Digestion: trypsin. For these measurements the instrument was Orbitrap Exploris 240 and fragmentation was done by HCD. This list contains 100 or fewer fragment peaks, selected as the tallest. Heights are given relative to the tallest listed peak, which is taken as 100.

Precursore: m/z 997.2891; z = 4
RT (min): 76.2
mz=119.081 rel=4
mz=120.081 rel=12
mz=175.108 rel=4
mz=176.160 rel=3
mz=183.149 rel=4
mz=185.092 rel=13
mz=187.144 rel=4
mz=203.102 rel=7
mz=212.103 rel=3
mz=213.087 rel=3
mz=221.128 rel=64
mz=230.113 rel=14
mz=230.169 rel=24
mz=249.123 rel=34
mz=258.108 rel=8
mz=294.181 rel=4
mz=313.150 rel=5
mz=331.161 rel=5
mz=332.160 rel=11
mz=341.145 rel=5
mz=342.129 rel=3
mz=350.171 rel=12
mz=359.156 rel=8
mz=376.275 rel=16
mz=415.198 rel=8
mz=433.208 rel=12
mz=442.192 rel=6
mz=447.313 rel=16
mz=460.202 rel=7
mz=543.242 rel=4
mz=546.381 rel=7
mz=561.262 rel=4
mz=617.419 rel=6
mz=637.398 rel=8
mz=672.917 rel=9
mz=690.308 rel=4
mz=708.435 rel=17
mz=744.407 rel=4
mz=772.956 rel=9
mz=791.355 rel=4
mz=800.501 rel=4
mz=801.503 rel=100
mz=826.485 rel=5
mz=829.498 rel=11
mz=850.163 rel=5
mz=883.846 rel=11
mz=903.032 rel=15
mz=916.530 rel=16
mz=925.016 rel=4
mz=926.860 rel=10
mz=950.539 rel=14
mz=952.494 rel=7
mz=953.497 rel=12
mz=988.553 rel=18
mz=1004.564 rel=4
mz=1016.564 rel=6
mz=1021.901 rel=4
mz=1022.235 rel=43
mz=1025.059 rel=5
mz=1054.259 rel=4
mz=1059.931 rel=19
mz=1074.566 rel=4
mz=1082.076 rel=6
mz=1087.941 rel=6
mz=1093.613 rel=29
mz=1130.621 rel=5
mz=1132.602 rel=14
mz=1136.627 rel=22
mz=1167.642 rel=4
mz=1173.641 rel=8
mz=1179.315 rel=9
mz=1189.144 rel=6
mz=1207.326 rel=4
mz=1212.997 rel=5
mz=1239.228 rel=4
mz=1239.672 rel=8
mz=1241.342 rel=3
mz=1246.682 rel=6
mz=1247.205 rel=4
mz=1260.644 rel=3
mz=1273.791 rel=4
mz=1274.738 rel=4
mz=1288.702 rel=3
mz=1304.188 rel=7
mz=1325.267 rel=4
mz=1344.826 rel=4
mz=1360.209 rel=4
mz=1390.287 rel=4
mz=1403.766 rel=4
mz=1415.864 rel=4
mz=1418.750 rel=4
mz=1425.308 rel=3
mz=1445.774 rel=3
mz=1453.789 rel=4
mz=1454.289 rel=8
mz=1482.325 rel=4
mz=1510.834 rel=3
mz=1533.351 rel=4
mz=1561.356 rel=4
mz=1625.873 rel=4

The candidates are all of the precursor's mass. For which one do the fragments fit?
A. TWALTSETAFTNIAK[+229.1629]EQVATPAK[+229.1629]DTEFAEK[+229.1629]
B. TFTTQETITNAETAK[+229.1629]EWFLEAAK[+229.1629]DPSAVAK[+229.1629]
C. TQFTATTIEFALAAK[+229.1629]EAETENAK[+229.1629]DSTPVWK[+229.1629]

Answer: B

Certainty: 99%
Ions assigned: 120.081: imm F | 175.108: internal TT-CO | 185.092: internal PS | 203.102: internal TT | 212.103: internal TQ-H2O | 213.087: internal DP | 221.128: a(2) | 230.113: internal TQ | 230.169: cleaved tag | 249.123: b(2) | 258.108: internal QE | 313.150: internal TTQ-H2O | 331.161: internal TTQ | 332.160: b(3)-H2O | 341.145: internal TQE-H2O | 350.171: b(3) | 359.156: internal TQE | 376.275: y(1) | 433.208: b(4)-H2O | 447.313: y(2) | 460.202: internal TTQE | 546.381: y(3) | 561.262: b(5)-H2O | 617.419: y(4) | 637.398: y(8)^2 | 672.917: y(9)^2 | 690.308: b(6)-H2O | 708.435: y(10)^2 | 772.956: y(11)^2 | 791.355: b(7)-H2O | 801.503: y(6) | 826.485: y(16)^3 | 829.498: y(12)^2 | 850.163: y(17)^3 | 883.846: y(18)^3 | 903.032: y(13)^2 | 916.530: y(7) | 926.860: y(19)^3 | 950.539: y(20)^3 | 988.553: y(21)^3 | 1022.235: y(22)^3 | 1059.931: y(23)^3 | 1093.613: y(24)^3 | 1136.627: y(25)^3 | 1179.315: y(26)^3 | 1212.997: y(27)^3 | 1239.228: y(16)^2 | 1246.682: y(28)^3 | 1273.791: y(8) | 1274.738: y(17)^2 | 1325.267: y(18)^2 | 1344.826: y(9) | 1415.864: y(10) | 1425.308: y(20)^2 | 1482.325: y(21)^2